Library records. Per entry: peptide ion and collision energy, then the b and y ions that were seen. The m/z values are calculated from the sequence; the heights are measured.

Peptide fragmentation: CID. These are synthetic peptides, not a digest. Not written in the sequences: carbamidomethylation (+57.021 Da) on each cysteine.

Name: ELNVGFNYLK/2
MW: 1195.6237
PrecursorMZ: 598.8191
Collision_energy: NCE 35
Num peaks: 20
243.134 31 b2
260.197 40 y2
357.177 52 b3
371.200 2 y6²⁺
420.734 8 y7²⁺
423.260 54 y3
456.245 73 b4
477.756 73 y8²⁺
513.267 17 b5
534.298 18 y9²⁺
537.303 139 y4
660.335 13 b6
684.372 110 y5
741.393 999 y6
774.378 11 b7
840.461 122 y7
937.441 39 b8
954.504 141 y8
1050.526 30 b9
1067.588 3 y9

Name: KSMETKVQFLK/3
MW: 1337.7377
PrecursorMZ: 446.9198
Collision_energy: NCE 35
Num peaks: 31
147.113 54 y1
174.091 2 b3²⁺
204.136 3 y3²⁺
216.134 11 b2
238.612 1 b4²⁺
260.197 16 y2
268.166 8 y4²⁺
289.136 2 b5²⁺
317.700 49 y5²⁺
347.175 10 b3
353.184 6 b6²⁺
381.747 16 y6²⁺
402.718 38 b7²⁺
407.265 36 y3
432.271 999 y7²⁺
466.747 12 b8²⁺
476.217 124 b4
496.792 43 y8²⁺
535.324 69 y4
540.281 117 b9²⁺
562.313 222 y9²⁺
577.265 56 b5
596.823 114 b10²⁺
605.829 866 y10²⁺
634.392 142 y5
705.360 43 b6
762.487 12 y6
804.428 9 b7
863.535 22 y7
932.487 3 b8
992.578 9 y8

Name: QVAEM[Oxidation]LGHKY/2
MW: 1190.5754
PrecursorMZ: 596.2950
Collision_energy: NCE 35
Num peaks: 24
182.081 135 y1
228.134 182 b2
299.171 80 b3
309.174 13 y5²⁺
310.176 632 y2
382.692 91 y6²⁺
428.214 72 b4
441.711 84 b8²⁺
447.213 374 y7²⁺
447.235 374 y3
482.731 429 y8²⁺
504.257 462 y4
505.758 760 b9²⁺
532.266 195 y9²⁺
575.249 162 b5
617.341 239 y5
688.333 77 b6
745.355 71 b7
764.376 334 y6
882.414 280 b8
893.419 219 y7
964.456 999 y8
1010.509 52 b9
1063.524 32 y9

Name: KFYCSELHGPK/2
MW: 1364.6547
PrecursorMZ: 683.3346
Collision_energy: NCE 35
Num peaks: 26
244.166 38 y2
276.169 107 y5²⁺
276.171 107 b2
301.187 142 y3
343.652 79 b5²⁺
384.206 11 y7²⁺
408.173 22 b6²⁺
438.246 120 y4
439.234 71 b3
464.221 86 y8²⁺
533.245 73 b8²⁺
545.753 147 y9²⁺
551.330 165 y5
561.755 60 b9²⁺
599.265 40 b4
610.282 134 b10²⁺
619.287 999 y10²⁺
767.405 188 y7
815.339 63 b6
927.435 253 y8
928.423 144 b7
1065.482 226 b8
1090.499 473 y9
1122.504 108 b9
1219.556 46 b10
1237.567 273 y10

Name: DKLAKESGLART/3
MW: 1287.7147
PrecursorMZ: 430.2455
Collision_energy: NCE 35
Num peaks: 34
120.066 1 y1
179.110 1 b3²⁺
214.629 2 b4²⁺
230.648 15 y4²⁺
244.129 95 b2
259.158 12 y5²⁺
276.167 36 y2
278.676 5 b5²⁺
302.674 16 y6²⁺
343.198 67 b6²⁺
347.204 204 y3
357.213 90 b3
367.196 11 y7²⁺
386.714 390 b7²⁺
415.224 45 b8²⁺
428.250 1 b4
431.243 4 y8²⁺
460.288 69 y4
466.762 415 y9²⁺
471.766 28 b9²⁺
507.285 12 b10²⁺
517.309 152 y5
523.304 999 y10²⁺
556.345 53 b5
585.336 19 b11²⁺
587.351 17 y11²⁺
604.341 219 y6
685.388 11 b6
733.384 117 y7
772.420 5 b7
829.441 5 b8
861.479 10 y8
932.516 3 y9
942.525 1 b9

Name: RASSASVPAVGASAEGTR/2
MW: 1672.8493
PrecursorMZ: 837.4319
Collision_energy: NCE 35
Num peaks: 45
276.167 8 y2
315.178 35 b3
333.188 401 y3
402.210 32 b4
414.222 26 b9²⁺
424.217 10 y9²⁺
462.231 38 y4
463.756 10 b10²⁺
473.247 48 b5
492.267 10 b11²⁺
508.262 19 y11²⁺
527.786 12 b12²⁺
533.268 33 y5
557.796 9 y12²⁺
560.279 139 b6
571.302 6 b13²⁺
601.312 36 y13²⁺
620.300 56 y6
659.347 485 b7
671.341 15 b15²⁺
680.347 5 y15²⁺
691.337 82 y7
699.852 11 b16²⁺
748.358 197 y8
750.376 15 b17²⁺
756.400 38 b8
759.381 6 y17²⁺
827.437 176 b9
847.427 51 y9
918.464 39 y10
926.505 298 b10
983.527 84 b11
1015.517 999 y11
1054.564 154 b12
1114.585 163 y12
1141.596 102 b13
1201.617 147 y13
1212.633 109 b14
1272.654 122 y14
1341.676 766 b15
1359.686 67 y15
1398.697 45 b16
1446.718 127 y16
1499.745 137 b17
1517.755 216 y17

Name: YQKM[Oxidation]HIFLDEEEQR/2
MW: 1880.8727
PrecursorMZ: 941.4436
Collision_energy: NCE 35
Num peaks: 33
292.129 58 b2
303.178 117 y2
420.224 68 b3
432.220 81 y3
533.246 5 y8²⁺
539.281 7 b8²⁺
561.263 132 y4
567.260 75 b4
589.788 4 y9²⁺
658.318 35 y10²⁺
661.316 3 b10²⁺
690.305 617 y5
704.318 125 b5
725.837 38 b11²⁺
731.835 52 y11²⁺
790.359 41 b12²⁺
795.883 366 y12²⁺
805.332 343 y6
817.403 266 b6
854.388 22 b13²⁺
918.416 287 y7
964.471 86 b7
1065.485 999 y8
1077.555 113 b8
1178.569 295 y9
1192.582 289 b9
1315.628 449 y10
1321.625 48 b10
1450.667 63 b11
1462.663 130 y11
1579.710 80 b12
1590.758 44 y12
1707.768 23 b13

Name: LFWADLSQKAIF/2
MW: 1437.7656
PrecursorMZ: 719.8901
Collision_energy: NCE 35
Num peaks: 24
261.160 4 b2
279.170 40 y2
347.200 1 y6²⁺
350.207 2 y3
447.239 8 b3
478.302 8 y4
518.276 10 b4
545.290 285 b9²⁺
580.809 999 b10²⁺
589.814 11 y10²⁺
606.361 9 y5
633.303 19 b5
637.351 707 b11²⁺
693.393 26 y6
746.387 59 b6
806.477 6 y7
833.419 7 b7
921.504 6 y8
961.478 16 b8
992.541 4 y9
1089.573 22 b9
1160.610 401 b10
1178.620 3 y10
1273.694 34 b11

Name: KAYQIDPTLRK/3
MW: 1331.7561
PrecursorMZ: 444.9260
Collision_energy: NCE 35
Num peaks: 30
147.113 4 y1
182.105 1 b3²⁺
200.139 7 b2
208.653 1 y3²⁺
246.134 4 b4²⁺
259.176 2 y4²⁺
302.676 10 b5²⁺
303.214 10 y2
307.703 999 y5²⁺
360.190 15 b6²⁺
363.203 15 b3
365.216 29 y6²⁺
408.716 6 b7²⁺
416.298 42 y3
421.758 10 y7²⁺
459.240 2 b8²⁺
491.261 67 b4
515.782 1 b9²⁺
517.346 46 y4
567.319 61 y9²⁺
593.833 31 b10²⁺
602.838 210 y10²⁺
604.345 39 b5
614.398 182 y5
719.372 335 b6
729.425 24 y6
816.425 1 b7
842.509 3 y7
917.473 1 b8
970.568 1 y8

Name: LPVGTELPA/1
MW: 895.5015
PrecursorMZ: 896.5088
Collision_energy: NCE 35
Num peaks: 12
300.192 3 y3
310.213 11 b3
367.234 3 b4
429.234 3 y4
468.282 28 b5
530.282 3 y5
587.304 21 y6
597.324 312 b6
686.372 13 y7
710.408 999 b7
783.425 26 y8
807.461 131 b8

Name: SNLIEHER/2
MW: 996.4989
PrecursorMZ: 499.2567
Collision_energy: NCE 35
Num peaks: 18
175.119 79 y1
202.082 519 b2
285.635 5 y4²⁺
304.162 129 y2
315.166 578 b3
342.177 44 y5²⁺
398.719 570 y6²⁺
412.201 22 b7²⁺
428.250 129 b4
441.220 358 y3
455.741 140 y7²⁺
557.293 34 b5
570.263 999 y4
683.347 862 y5
694.352 107 b6
796.431 259 y6
823.394 138 b7
910.474 3 y7

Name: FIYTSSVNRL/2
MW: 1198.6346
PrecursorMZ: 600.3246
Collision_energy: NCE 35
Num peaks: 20
261.160 401 b2
288.203 67 y2
338.193 8 y6²⁺
402.246 289 y3
424.223 198 b3
470.248 361 y8²⁺
501.314 185 y4
525.271 319 b4
526.790 191 y9²⁺
534.777 763 b9²⁺
588.346 300 y5
612.303 29 b5
675.378 372 y6
699.335 51 b6
776.426 352 y7
798.403 43 b7
912.446 23 b8
939.489 999 y8
1052.573 12 y9
1068.547 16 b9